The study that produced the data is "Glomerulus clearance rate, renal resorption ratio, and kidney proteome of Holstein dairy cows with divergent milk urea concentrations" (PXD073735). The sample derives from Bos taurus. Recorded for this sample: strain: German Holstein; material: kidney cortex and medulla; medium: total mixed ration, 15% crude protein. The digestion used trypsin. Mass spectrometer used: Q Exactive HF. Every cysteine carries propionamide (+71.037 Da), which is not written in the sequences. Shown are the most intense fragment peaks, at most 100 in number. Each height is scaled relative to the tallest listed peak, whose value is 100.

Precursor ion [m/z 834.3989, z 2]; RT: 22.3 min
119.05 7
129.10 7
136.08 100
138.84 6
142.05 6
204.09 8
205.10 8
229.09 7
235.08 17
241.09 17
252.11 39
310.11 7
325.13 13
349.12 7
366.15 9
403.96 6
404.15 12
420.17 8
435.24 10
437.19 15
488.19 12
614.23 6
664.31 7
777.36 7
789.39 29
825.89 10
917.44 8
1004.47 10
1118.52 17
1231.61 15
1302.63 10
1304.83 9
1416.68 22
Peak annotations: {"y3 +PYR": 435.24, "y6 +PQE": 789.39, "y7 +Q": 917.44, "y8 +S": 1004.47, "y9 +N": 1118.52, "y10 +L": 1231.61, "y11 +A": 1302.63, "y12 +N": 1416.68, "b2 +NH": 252.11, "b3 +N": 366.15, "b4 +A": 437.19, "b6 +LN": 664.31, "b2-NH3": 235.08, "b3-NH3": 349.12, "b4-NH3": 420.17, "precursor-NH3^2+": 825.89, "imm Y": 136.08}
Peptide call: NHNALNSQPQEPYR [very strong]
Formula: C70H106N24O24
Calculated mass: 1666.7812 Da
Precursor error: +1.2 ppm
Share of listed intensity explained: 71%
Taxon: Bos taurus
Neutral mass: 1666.783 Da
Stretches of unproven order: N1-H2, P9-E11, P12-R14